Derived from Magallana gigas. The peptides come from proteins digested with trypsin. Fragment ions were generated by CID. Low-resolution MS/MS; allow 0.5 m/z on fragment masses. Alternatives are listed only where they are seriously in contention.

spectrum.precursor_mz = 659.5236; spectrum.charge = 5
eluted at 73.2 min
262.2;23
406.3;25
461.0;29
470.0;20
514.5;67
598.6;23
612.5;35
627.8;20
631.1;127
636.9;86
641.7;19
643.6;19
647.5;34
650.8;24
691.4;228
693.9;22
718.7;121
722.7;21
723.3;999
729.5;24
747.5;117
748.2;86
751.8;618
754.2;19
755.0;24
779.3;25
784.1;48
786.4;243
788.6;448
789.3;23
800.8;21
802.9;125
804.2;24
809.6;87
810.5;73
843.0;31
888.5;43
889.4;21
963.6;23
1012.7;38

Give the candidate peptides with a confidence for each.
{"SGFNPQHVADGLYGNHLNVMDWTTHELIK": 0.99}

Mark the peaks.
[(723.3, "y6-NH3 or y18-NH3+++"), (786.4, "y20+++"), (691.4, "y17+++"), (631.1, "b6"), (636.9, "y16+++"), (514.5, "y8++"), (612.5, "b12++"), (406.3, "b4"), (779.3, "b15++"), (963.6, "y25+++"), (693.9, "b13++")]